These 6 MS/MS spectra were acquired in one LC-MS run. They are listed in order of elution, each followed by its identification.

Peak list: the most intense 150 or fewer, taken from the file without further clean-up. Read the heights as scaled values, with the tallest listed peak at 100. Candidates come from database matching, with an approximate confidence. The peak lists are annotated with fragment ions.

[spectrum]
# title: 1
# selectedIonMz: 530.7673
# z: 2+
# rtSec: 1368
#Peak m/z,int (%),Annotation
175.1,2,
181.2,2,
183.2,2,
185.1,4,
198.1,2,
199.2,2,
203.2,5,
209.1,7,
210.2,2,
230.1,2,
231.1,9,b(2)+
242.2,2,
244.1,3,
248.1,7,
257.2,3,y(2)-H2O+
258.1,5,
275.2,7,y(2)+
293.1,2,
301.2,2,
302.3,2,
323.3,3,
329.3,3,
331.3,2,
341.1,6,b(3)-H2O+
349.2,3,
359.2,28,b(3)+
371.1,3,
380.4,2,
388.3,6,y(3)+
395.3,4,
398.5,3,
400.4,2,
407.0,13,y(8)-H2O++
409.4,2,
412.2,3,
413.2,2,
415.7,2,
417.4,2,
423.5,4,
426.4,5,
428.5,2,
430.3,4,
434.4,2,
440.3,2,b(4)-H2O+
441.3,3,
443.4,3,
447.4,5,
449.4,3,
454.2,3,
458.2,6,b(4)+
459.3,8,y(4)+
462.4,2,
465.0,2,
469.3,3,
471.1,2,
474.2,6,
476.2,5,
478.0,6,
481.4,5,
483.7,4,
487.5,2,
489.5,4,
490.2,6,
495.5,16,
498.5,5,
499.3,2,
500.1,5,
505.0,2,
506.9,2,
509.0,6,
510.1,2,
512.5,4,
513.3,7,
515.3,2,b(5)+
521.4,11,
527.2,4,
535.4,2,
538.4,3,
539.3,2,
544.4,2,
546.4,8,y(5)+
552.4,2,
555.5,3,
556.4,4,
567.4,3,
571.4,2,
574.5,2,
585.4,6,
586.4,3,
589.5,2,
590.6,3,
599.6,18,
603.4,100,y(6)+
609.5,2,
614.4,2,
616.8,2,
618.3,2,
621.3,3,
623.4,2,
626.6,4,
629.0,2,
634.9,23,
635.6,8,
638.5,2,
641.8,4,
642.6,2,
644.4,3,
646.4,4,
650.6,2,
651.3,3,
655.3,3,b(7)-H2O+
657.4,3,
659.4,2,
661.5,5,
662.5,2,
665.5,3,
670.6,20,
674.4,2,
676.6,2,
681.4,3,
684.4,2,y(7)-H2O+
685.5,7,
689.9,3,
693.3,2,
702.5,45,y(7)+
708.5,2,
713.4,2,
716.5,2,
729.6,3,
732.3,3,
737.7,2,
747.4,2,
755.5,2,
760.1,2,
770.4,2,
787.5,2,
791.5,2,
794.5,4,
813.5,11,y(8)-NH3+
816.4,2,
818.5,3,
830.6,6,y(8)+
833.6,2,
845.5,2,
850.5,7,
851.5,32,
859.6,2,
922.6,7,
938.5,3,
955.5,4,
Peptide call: DDQVGSAIQK
Estimated confidence: 0.99
Elemental formula: C43H73N13O18

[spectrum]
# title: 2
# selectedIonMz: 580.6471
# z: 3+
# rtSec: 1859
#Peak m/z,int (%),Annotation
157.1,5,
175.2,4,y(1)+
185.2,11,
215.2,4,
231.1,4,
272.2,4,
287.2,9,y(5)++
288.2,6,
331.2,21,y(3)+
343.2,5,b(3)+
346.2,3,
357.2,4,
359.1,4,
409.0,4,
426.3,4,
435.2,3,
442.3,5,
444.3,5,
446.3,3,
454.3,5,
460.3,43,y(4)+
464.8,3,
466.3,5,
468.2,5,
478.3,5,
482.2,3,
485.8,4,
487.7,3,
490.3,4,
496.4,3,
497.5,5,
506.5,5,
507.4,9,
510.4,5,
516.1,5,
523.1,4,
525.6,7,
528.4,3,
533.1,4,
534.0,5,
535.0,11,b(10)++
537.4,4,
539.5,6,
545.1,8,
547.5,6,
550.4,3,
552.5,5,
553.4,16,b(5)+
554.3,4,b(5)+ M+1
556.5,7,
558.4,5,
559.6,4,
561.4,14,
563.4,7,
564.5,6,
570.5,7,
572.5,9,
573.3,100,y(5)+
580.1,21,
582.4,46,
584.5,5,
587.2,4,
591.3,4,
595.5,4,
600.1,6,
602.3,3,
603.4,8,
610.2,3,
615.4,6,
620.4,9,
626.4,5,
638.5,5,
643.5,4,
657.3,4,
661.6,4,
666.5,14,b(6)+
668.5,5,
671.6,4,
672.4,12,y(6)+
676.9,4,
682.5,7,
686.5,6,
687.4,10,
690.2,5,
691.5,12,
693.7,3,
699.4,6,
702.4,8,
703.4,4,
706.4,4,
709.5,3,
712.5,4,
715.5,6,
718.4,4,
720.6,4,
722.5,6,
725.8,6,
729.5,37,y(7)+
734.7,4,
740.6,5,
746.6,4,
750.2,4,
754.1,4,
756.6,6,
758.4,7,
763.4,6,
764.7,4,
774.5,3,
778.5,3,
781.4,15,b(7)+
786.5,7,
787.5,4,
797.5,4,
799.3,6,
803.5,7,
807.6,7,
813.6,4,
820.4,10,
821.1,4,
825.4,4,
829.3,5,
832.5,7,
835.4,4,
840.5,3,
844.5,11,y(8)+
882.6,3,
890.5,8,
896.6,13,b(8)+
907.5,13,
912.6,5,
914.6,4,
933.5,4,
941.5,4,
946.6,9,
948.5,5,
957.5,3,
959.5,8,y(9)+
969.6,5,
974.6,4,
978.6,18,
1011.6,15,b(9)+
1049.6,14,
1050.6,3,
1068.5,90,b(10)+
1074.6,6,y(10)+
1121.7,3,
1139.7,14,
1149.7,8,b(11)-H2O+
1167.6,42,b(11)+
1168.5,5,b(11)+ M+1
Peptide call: VSRPILDDDGVIEGVR
Estimated confidence: 0.99
Elemental formula: C74H126N22O26

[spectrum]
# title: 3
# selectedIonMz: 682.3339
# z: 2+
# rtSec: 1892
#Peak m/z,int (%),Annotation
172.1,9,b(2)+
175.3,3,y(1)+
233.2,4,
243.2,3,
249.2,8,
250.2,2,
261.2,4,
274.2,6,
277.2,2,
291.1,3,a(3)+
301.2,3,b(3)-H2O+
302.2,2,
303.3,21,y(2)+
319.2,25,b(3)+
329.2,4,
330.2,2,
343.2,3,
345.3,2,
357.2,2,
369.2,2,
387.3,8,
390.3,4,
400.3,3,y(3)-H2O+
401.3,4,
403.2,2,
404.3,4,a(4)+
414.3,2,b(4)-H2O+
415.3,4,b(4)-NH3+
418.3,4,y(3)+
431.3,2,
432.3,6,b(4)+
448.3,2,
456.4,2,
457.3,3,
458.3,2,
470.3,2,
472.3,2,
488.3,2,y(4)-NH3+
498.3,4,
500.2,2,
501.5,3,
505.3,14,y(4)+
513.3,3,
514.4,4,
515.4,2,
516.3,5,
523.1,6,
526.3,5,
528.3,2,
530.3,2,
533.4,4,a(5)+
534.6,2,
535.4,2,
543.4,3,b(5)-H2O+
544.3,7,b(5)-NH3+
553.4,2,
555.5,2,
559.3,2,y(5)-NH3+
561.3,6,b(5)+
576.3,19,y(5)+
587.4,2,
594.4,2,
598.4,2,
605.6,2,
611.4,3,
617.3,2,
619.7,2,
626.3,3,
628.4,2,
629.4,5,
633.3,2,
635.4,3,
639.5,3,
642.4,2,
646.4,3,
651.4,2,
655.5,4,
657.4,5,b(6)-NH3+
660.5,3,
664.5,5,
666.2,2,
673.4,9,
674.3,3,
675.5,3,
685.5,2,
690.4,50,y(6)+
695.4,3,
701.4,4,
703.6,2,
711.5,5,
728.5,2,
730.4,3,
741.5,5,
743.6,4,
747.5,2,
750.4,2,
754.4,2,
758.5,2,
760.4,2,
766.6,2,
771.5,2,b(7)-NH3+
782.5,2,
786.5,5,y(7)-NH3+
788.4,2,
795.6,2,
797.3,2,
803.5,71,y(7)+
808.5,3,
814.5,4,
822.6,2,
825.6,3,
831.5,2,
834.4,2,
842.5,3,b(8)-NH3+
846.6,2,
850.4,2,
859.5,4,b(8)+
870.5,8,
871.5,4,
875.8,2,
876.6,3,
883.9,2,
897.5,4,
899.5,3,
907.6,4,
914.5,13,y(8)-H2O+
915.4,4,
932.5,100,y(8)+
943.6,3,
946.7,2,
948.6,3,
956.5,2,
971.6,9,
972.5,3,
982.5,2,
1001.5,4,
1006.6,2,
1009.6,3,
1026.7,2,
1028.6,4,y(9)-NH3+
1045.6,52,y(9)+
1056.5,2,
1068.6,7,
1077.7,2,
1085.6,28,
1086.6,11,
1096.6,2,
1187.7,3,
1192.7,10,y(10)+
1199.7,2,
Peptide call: GNFLELNASDQR
Estimated confidence: 0.99
Elemental formula: C57H90N18O21

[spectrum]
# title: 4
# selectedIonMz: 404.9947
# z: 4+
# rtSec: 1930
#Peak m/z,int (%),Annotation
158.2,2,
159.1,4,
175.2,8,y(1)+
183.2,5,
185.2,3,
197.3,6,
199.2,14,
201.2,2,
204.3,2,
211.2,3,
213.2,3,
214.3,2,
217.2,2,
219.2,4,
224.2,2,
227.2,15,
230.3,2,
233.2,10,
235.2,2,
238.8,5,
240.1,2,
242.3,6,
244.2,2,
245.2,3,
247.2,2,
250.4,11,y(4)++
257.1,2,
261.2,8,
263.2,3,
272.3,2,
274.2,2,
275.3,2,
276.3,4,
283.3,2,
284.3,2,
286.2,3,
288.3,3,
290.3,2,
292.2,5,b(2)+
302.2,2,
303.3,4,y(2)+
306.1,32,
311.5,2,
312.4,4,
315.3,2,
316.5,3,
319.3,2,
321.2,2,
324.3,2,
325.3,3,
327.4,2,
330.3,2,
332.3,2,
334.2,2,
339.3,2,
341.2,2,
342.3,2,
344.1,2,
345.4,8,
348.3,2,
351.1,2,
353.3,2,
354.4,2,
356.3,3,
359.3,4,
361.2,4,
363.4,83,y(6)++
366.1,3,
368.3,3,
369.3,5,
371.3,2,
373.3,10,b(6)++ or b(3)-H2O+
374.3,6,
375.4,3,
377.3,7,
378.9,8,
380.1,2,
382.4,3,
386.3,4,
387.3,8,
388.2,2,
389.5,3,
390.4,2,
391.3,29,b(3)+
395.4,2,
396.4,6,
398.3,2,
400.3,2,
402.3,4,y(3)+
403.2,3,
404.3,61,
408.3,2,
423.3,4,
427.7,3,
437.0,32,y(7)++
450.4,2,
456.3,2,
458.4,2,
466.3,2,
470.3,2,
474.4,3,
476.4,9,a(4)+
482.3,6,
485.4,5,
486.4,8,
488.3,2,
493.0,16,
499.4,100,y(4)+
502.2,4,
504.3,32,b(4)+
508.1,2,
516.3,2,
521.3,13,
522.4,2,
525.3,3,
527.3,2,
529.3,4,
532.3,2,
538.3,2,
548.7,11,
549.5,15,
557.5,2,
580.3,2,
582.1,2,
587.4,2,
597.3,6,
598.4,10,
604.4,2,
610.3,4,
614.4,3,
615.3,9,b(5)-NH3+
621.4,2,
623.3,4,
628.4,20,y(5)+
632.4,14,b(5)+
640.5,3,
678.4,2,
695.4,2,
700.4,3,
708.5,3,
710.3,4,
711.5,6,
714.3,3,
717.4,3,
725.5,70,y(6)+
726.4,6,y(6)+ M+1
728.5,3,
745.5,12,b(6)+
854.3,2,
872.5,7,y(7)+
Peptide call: KYVIQLFPEPVKR
Estimated confidence: 0.99
Elemental formula: C78H125N19O18

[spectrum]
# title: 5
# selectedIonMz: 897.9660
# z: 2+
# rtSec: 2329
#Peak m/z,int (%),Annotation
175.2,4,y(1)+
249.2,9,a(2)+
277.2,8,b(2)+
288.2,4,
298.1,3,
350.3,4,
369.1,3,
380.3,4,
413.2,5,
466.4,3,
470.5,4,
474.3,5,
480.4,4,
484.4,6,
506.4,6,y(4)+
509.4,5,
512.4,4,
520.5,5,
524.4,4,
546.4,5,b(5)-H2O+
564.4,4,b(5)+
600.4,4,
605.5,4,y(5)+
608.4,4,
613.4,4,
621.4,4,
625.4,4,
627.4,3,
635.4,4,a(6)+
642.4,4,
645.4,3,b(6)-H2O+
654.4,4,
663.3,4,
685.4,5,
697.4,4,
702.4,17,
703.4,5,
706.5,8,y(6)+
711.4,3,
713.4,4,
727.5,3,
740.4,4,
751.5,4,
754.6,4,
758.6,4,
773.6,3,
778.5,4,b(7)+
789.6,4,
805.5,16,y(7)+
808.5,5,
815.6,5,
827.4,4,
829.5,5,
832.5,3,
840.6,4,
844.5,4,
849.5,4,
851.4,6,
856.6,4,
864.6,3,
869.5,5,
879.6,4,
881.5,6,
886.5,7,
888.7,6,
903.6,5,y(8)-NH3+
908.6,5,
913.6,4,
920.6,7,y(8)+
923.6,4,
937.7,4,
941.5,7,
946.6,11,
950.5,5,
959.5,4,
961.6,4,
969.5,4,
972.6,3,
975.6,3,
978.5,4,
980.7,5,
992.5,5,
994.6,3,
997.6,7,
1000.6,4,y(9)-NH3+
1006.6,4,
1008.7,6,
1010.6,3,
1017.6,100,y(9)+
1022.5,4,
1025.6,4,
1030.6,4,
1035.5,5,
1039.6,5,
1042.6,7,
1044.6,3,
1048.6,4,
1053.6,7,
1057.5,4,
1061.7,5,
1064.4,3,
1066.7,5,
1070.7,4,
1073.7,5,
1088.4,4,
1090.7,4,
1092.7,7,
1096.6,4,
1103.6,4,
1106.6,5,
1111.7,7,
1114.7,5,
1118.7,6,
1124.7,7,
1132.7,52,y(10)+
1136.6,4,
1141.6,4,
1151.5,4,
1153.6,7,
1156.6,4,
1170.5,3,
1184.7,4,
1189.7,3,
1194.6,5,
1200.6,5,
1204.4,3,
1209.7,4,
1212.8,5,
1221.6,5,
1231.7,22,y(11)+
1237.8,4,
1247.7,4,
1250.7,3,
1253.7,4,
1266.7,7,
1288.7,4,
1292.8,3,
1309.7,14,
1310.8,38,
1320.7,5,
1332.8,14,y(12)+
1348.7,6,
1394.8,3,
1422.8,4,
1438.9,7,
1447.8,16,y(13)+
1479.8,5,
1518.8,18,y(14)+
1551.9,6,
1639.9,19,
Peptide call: LYADTVDPDVTVLFAR
Estimated confidence: 0.99
Elemental formula: C82H127N19O26

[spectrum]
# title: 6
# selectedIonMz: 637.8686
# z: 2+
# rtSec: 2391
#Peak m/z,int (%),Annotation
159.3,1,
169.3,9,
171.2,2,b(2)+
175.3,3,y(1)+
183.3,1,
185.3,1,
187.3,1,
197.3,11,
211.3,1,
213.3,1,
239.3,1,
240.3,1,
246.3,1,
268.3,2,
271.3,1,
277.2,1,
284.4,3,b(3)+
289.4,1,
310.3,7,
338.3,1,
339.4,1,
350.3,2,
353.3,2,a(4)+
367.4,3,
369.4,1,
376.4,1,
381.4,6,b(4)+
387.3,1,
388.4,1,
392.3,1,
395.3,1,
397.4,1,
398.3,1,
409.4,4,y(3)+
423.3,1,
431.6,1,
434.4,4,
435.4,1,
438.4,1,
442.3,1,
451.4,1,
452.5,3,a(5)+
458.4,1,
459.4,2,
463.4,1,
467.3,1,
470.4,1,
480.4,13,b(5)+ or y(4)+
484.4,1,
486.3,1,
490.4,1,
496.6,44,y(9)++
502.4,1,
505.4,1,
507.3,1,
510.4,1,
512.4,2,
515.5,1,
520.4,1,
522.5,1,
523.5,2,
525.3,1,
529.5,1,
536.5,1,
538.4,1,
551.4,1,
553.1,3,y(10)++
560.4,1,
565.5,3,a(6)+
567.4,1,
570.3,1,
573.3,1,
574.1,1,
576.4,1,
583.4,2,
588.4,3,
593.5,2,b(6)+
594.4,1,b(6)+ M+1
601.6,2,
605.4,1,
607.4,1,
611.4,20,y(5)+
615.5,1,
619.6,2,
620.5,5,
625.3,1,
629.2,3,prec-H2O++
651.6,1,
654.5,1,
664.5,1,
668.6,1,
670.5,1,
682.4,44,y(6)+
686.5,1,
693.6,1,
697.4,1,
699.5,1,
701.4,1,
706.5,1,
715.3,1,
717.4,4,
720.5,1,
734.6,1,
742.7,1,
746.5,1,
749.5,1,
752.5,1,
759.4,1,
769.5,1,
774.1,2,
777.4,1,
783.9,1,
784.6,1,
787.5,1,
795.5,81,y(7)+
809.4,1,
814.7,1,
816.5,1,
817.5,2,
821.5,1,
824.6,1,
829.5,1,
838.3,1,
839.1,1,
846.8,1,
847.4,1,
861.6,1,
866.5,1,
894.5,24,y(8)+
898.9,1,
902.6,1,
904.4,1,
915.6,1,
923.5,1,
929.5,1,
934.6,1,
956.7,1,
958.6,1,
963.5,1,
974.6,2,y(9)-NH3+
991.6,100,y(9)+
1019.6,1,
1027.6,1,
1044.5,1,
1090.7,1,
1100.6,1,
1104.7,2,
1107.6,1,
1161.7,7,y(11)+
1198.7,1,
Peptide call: LGLPVLAMAYAR
Estimated confidence: 0.99
Elemental formula: C59H99N15O14S

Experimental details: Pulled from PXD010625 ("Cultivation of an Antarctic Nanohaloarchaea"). The study cultivates the Antarctic nanohaloarchaeon Candidatus Nanohaloarchaeum antarcticus and shows it depends on the haloarchaeal host Halorubrum lacusprofundi. Proteomics of an enrichment co-culture rich in the nanohaloarchaeon assessed its metabolic pathways and the very large SPEARE protein. Protein from one culture was separated by gel electrophoresis into molecular-weight slices, and each slice was analysed. Cell pellet bead-beaten in RIPA buffer; proteins separated on 3-8% Tris-acetate gel, silver-stained, sliced by size range, reduced, alkylated, trypsin-digested in gel; nanoLC-MS/MS on Orbitrap Fusion Lumos. Sample conditions: run type: fraction series; organism: Candidatus Nanohaloarchaeum antarcticus with Halorubrum lacusprofundi (enrichment co-culture); material: cells (whole cell protein extract); extract: SDS-PAGE gel slice, in-gel trypsin digest; fraction: gel slice below 52 kDa. Cleavage enzyme: trypsin. Instrument of acquisition: Orbitrap Fusion Lumos. Fragment masses are of low resolution, good to about 0.5 m/z.